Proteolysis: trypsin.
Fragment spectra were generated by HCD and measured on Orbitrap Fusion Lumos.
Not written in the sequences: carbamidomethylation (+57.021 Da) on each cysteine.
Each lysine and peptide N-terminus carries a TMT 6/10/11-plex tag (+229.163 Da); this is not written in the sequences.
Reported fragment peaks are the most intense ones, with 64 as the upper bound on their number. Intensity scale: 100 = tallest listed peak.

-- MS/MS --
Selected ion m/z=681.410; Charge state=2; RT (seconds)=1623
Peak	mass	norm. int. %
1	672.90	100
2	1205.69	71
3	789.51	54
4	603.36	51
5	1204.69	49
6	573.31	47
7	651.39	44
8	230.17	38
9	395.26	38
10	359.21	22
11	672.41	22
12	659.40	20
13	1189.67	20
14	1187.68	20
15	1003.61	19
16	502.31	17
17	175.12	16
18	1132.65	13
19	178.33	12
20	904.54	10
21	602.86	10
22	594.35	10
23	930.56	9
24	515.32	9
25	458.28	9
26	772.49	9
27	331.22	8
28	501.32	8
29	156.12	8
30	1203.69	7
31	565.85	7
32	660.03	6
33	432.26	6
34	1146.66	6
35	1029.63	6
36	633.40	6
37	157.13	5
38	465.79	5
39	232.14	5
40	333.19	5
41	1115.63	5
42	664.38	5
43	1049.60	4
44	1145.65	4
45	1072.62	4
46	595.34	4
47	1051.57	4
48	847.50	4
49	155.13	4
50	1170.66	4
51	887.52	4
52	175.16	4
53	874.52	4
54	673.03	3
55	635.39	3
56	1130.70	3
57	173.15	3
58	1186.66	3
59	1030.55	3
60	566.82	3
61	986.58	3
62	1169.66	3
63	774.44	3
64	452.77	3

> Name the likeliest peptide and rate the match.
EVDKVTGR, probability 99%

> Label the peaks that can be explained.
y1 = 175.12, whole tag = 230.17, y2 = 232.14, a1 = 331.22, y3 = 333.19, b1 = 359.21, y5(2+) = 395.26, y4 = 432.26, y6(2+) = 452.77, b2 = 458.28, b4(2+) = 465.79, y7(2+) = 502.31, b5(2+) = 515.32, b6(2+) = 565.85, b3 = 573.31, b7(2+) = 594.35, precursor-H2O(2+) = 672.41, precursor-NH3(2+) = 672.90, y5-NH3 = 772.49, y5 = 789.51, y6-NH3 = 887.52, y6 = 904.54, b4 = 930.56, y7-NH3 = 986.58, y7 = 1003.61, b5 = 1029.63, b6 = 1130.70, b7-NH3 = 1170.66